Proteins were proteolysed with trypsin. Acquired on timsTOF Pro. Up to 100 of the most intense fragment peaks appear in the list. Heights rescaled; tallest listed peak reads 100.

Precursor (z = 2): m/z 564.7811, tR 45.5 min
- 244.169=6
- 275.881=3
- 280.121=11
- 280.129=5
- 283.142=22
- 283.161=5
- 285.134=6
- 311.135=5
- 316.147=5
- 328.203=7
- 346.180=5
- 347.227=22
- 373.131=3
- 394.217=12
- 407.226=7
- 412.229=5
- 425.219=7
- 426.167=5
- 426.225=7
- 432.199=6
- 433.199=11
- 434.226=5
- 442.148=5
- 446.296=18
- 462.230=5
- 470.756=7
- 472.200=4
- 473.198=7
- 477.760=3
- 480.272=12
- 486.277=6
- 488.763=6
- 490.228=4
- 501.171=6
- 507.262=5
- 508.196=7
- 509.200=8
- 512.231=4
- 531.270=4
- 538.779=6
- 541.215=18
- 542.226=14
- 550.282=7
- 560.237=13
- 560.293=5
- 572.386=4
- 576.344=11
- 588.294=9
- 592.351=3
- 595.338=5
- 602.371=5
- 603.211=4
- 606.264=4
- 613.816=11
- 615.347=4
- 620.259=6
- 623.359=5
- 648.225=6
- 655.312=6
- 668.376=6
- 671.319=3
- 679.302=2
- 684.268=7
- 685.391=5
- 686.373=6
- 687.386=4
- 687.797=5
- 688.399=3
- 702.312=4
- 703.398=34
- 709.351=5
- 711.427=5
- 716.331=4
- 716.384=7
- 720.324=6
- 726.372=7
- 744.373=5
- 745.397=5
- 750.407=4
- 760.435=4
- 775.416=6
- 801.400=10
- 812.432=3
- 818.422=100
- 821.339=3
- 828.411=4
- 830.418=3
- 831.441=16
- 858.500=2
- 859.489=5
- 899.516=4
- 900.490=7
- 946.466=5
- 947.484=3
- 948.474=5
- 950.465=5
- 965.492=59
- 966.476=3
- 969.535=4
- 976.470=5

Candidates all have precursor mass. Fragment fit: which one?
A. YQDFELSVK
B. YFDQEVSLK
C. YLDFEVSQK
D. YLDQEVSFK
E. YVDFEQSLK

It is B, YFDQEVSLK.

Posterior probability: 99%
Fragment ions:
283.142	a(2)
311.135	b(2)
347.227	y(3)
426.167	b(3)
446.296	y(4)
472.200	internal DQEV
685.391	y(6)-H2O
686.373	y(6)-NH3
703.398	y(6)
801.400	y(7)-NH3
818.422	y(7)
947.484	y(8)-H2O
948.474	y(8)-NH3
965.492	y(8)